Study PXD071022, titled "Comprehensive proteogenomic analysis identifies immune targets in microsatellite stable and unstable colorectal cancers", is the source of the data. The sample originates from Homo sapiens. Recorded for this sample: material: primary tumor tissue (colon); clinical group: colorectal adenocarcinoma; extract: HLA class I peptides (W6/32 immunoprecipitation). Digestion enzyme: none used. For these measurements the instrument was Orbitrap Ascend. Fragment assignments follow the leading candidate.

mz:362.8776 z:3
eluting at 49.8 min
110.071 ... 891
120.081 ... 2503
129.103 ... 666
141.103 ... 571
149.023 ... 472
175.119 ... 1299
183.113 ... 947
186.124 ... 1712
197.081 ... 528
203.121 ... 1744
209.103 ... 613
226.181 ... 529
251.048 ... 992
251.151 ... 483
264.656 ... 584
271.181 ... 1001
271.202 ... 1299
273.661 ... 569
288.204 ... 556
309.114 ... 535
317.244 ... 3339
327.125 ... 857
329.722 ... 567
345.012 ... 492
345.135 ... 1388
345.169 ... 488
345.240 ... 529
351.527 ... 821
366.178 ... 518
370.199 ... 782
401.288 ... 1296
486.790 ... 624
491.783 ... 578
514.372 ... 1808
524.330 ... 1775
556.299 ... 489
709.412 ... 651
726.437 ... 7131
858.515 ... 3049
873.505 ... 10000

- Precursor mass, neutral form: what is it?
  Multiplying (m/z − 1.00728) by 3 gives a neutral mass of 1085.611 Da.

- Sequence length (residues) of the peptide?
  It has 9 residues.

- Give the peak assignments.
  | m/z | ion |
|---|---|
| 873.505 | y7+ |
| 726.437 | y6+ |
| 120.081 | imm. F |
| 524.330 | y4-NH3+ |
| 186.124 | a2+ |
| 175.119 | y1+ |
| 271.181 | y4++ |
| 709.412 | y6-NH3+ |
| 486.790 | y8++ |
| 288.204 | y2+ |

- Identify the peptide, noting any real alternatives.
  - NVFGQPRLR [0.99]

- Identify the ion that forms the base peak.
  At m/z 873.505: y7+, corresponding to the last 7 residues (FGQPRLR), charge 1+.